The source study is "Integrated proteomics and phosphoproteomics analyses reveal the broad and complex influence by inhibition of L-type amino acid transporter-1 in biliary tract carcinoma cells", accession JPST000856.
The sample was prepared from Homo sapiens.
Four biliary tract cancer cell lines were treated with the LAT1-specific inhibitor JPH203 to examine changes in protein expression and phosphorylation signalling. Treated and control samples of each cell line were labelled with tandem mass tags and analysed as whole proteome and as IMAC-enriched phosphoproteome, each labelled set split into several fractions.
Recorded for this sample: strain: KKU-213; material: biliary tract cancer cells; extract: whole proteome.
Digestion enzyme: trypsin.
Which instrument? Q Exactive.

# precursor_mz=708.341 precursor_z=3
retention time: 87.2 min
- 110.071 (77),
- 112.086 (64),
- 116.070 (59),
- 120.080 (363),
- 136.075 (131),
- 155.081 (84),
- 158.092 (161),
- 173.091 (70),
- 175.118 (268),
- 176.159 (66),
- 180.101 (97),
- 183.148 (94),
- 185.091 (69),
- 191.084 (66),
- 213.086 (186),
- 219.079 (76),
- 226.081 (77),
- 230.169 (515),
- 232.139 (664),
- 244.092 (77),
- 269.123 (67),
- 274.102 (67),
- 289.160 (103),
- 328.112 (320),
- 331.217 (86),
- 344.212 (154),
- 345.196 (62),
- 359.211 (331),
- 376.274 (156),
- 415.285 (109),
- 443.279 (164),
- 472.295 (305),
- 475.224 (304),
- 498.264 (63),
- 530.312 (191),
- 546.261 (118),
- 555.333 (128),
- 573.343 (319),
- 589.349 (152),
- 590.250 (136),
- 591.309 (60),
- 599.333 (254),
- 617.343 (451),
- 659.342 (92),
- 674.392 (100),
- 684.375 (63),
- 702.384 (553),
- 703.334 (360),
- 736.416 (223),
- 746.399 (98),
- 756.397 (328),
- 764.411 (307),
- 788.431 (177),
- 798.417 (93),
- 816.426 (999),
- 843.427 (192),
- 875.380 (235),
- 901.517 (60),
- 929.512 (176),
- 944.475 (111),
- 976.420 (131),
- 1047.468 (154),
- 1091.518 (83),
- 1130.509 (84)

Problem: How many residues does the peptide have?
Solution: Number of residues: 17.

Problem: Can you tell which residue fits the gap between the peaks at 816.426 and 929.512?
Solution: Gap: 113.086 | Match: leucine or isoleucine (L/I) | Residue mass: 113.084

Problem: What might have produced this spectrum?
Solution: [+229.1629]-EITENLM[+15.9949]ATGDLDQDGR
P(correct): 99%

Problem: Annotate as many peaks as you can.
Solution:
m/z 175.118: y1
m/z 232.139: y2
m/z 475.224: y4
m/z 590.250: y5
m/z 703.334: y6
m/z 875.380: y8
m/z 976.420: y9
m/z 1047.468: y10
m/z 359.211: b1
m/z 472.295: b2
m/z 573.343: b3
m/z 702.384: b4
m/z 816.426: b5
m/z 929.512: b6
m/z 158.092: y1-NH3
m/z 1130.509: y11-CH4SO
m/z 555.333: b3-H2O
m/z 684.375: b4-H2O
m/z 798.417: b5-H2O
m/z 331.217: a1
m/z 674.392: a4
m/z 788.431: a5
m/z 901.517: a6
m/z 155.081: int AT-H2O
m/z 173.091: int AT
m/z 191.084: int M[+15.9949]A-CO
m/z 219.079: int M[+15.9949]A
m/z 226.081: int EN-H2O
m/z 244.092: int EN
m/z 274.102: int TGD
m/z 112.086: immonium R-NH3
m/z 230.169: intact tag

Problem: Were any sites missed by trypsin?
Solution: None.

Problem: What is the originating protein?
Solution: Plastin-2 (LCP1, P13796), residues 52 to 68.